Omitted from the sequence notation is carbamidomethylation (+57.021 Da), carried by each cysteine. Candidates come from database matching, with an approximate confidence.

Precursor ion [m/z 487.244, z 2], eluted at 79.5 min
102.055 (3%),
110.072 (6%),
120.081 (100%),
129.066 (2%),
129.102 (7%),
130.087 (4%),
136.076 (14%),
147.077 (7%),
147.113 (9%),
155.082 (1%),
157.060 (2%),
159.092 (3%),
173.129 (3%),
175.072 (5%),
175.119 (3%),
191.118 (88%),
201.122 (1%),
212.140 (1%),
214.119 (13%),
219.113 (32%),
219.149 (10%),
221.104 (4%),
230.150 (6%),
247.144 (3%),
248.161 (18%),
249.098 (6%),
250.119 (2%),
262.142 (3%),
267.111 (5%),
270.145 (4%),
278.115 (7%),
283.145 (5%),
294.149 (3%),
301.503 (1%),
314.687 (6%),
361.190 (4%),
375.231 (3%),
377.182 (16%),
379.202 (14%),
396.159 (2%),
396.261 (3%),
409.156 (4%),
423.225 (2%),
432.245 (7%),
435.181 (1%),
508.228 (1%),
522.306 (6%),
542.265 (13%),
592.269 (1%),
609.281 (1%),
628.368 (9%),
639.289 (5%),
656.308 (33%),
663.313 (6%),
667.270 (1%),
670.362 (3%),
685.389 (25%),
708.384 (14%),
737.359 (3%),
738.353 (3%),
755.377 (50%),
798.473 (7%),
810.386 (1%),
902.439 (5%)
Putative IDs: {"AFVNYMTK": "very strong"}
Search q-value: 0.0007; Source protein: Leucine rich pentatricopeptide repeat containing (LRPPRC, A0A8V0ZKH6); Measured neutral mass: 972.473 Da
Assignments:
120.081,Imm-F
129.102,y1-H2O
130.087,y1-NH3
136.076,Imm-Y
147.113,y1
191.118,a2
214.119,VN internal
219.113,b2
219.149,FV-CO internal
230.150,y2-H2O
247.144,FV internal
248.161,y2
250.119,NY-CO internal
278.115,NY internal
361.190,y3-H2O
377.182,VNY internal
379.202,y3
396.159,YMT internal
409.156,NYM internal
542.265,y4
656.308,y5
738.353,y6-NH3
755.377,y6
902.439,y7

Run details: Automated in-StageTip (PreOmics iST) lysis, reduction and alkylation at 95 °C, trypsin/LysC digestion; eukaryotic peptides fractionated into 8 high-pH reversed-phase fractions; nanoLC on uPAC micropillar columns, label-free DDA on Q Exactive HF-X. Conditions of this sample: organism: Gallus gallus; fraction: high-pH fraction 7. The protease used was trypsin. These are HCD spectra.